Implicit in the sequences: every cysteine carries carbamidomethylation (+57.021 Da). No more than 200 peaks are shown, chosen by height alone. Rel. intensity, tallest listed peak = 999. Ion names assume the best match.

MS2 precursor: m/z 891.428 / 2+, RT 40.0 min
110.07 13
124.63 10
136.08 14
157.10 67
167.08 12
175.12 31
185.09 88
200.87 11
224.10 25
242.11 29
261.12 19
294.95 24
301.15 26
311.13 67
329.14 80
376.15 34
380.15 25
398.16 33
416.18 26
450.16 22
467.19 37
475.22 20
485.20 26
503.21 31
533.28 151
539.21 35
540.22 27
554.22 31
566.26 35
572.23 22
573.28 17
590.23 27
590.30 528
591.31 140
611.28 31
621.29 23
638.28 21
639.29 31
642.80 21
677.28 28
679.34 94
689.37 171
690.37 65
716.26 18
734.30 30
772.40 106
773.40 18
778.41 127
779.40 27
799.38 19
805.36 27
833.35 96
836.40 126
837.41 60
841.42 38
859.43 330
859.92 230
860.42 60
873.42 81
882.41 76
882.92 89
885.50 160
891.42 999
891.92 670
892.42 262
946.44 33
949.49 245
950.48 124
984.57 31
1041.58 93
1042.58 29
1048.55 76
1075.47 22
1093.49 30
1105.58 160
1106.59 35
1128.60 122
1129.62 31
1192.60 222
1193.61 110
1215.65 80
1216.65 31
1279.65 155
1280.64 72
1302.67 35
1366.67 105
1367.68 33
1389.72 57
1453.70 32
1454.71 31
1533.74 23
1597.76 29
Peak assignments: 175.12 (y1 +R), 533.28 (y4 +PNF), 590.30 (y5 +G), 689.37 (y6 +V), 836.40 (y7 +M(ox)), 949.49 (y8 +L), 1048.55 (y9 +V), 1105.58 (y10 +G), 1192.60 (y11 +S), 1279.65 (y12 +S), 1366.67 (y13 +S), 1453.70 (y14 +S), 1597.76 (y16 +GS), 799.38 (y16++), 185.09 (b2 +PS), 242.11 (b3 +G), 329.14 (b4 +S), 416.18 (b5 +S), 503.21 (b6 +S), 677.28 (b8 +SS), 734.30 (b9 +G), 833.35 (b10 +V), 946.44 (b11 +L), 1093.49 (b12 +M(ox)), 573.28 (y5-NH3), 772.40 (y7-CH4SO), 1041.58 (y10-CH4SO), 1215.65 (y12-CH4SO), 1302.67 (y13-CH4SO), 167.08 (b2-H2O), 224.10 (b3-H2O), 311.13 (b4-H2O), 398.16 (b5-H2O), 485.20 (b6-H2O), 572.23 (b7-H2O), 1075.47 (b12-H2O), 157.10 (a2), 301.15 (a4), 805.36 (a10), 859.43 (parent-CH4SO++), 882.41 (parent-H2O++), 891.42 (parent++), 591.31 (y5 isotope), 690.37 (y6 isotope), 773.40 (y7-CH4SO isotope), 837.41 (y7 isotope), 859.92 (parent-CH4SO++ isotope), 860.42 (parent-CH4SO++ 2nd isotope), 882.92 (parent-H2O++ isotope), 891.92 (parent++ isotope), 892.42 (parent++ 2nd isotope), 950.48 (y8 isotope), 1106.59 (y10 isotope), 1193.61 (y11 isotope), 1216.65 (y12-CH4SO isotope), 1280.64 (y12 isotope), 1367.68 (y13 isotope), 1454.71 (y14 isotope)
Sequences that fit: {"PSGSSSSSGVLM(ox)VGPNFR": "very strong, 99%"}
Mods: oxidation on M12
Formula: C74H120N22O27S
Intensity explained: 83%
Protein: Casein kinase I isoform gamma-1 (CSNK1G1, Q9HCP0)
Observed mass: 1780.841 Da
Residues the ladder does not order: P1-S2, P15-F17

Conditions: The sample was obtained from Homo sapiens. Peptides were produced with trypsin as the protease. Fragmentation was carried out by HCD.